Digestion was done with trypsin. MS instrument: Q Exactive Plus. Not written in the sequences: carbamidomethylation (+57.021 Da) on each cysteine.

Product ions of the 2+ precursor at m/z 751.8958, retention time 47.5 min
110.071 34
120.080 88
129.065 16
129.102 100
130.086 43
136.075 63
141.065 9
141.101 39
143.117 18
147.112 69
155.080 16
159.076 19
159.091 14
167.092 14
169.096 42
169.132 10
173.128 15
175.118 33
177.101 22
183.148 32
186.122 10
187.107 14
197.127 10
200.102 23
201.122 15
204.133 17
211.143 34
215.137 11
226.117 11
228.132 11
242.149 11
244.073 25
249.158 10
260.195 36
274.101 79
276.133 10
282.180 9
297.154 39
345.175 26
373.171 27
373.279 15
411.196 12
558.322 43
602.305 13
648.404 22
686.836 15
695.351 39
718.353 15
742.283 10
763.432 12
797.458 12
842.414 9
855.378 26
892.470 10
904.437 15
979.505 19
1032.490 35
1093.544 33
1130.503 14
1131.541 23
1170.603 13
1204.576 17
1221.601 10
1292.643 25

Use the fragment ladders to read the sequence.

Neutral precursor mass: 1501.777 Da, from m/z 751.8958 at charge 2+.

Reading the y ions from the C-terminus, with water plus a proton (19.018) as the start:
y1 147.112: +128.094 = K
y2 260.195: +113.083 = L/I
y3 373.279: +113.084 = L/I
y5 648.404: +275.125 = a gap (could be F + Q, or K + M(+15.99), in either order)
y6 763.432: +115.028 = D
y7 892.470: +129.038 = E
y8 979.505: +87.035 = S
y9 1093.544: +114.039 = N
y10 1221.601: +128.057 = Q
y11 1292.643: +71.042 = A
Remainder from the last y ion to MH+: 210.14 = a gap (could be L/I + P, in either order)

In the b series, reading runs from the N-terminus and begins at a proton (1.007):
b2 211.143: +210.136 = a gap (could be L/I + P, in either order)
b3 282.180: +71.037 = A
b ion 855.378: +573.198 = a gap, not read here
b ion 1130.503: +275.125 = a gap (could be F + Q, or K + M(+15.99), in either order)
Beyond the last b ion, up to the whole peptide (MH+, less water): 354.27 = a gap, not read here

Combined: [210.136 Da]AQNSED[275.125 Da]LLK. These steps give only the mass of each gap. L is written for L/I.

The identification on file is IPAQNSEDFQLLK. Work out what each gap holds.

Gap 210.136 -> IP (210.137)
Gap 275.125 -> FQ (275.127)
Whole peptide: calculated 1501.778 Da, measured 1501.777.

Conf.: 99%
Annotation:
- 120.080: imm F
- 129.102: y_1-H2O
- 130.086: y_1-NH3
- 147.112: y_1
- 183.148: a_2
- 211.143: b_2
- 260.195: y_2
- 282.180: b_3
- 297.154: PAQ internal
- 373.279: y_3
- 411.196: PAQN internal
- 602.305: y_10-H2O²⁺
- 648.404: y_5
- 686.836: y_12-NH3²⁺
- 695.351: y_12²⁺
- 763.432: y_6
- 855.378: b_8
- 892.470: y_7
- 979.505: y_8
- 1093.544: y_9
- 1130.503: b_10
- 1204.576: y_10-NH3
- 1221.601: y_10
- 1292.643: y_11
Further peaks fit a co-eluting peptide: TGDVVGAWCPSGIGK [z=2] - b_2 159.076, y_2 204.133, b_3 274.101, b_4 373.171, y_6 558.322, y_7 718.353, y_10 1032.490